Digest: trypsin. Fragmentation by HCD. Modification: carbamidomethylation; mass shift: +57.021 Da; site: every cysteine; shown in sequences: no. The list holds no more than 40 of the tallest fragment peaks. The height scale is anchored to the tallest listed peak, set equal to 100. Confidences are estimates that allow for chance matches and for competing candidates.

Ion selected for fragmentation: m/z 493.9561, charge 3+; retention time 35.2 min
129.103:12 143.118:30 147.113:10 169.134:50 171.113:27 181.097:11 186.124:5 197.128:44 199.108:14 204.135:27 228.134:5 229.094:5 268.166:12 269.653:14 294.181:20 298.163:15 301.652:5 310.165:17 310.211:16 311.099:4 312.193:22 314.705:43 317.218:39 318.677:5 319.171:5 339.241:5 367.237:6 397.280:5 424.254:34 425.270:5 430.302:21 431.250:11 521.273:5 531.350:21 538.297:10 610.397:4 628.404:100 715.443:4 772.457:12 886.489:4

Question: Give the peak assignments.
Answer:
147.11 y1 +K
204.14 y2 +G
317.22 y3 +L
430.30 y4 +I
531.35 y5 +T
628.40 y6 +P
314.71 y6++
715.44 y7 +S
772.46 y8 +G
171.11 b2 +VA
268.17 b3 +P
367.24 b4 +V
129.10 y1-H2O
186.12 y2-H2O
610.40 y6-H2O
143.12 a2
339.24 a4
169.13 PV-CO internal
181.10 PT-H2O internal
197.13 PV internal
199.11 PT internal
228.13 IN internal
229.09 NN internal
294.18 PTI-H2O internal
310.21 PVI internal
312.19 PTI internal
424.25 PVIN internal
538.30 PVINN internal

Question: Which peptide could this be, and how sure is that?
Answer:
- VAPVINNGSPTILGK (99%)

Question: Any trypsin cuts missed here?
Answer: There are none.

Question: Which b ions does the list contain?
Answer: b2, b3 and b4.

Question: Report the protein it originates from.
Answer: Metastasis-associated protein MTA1 (MTA1, Q13330), residues 568 to 582.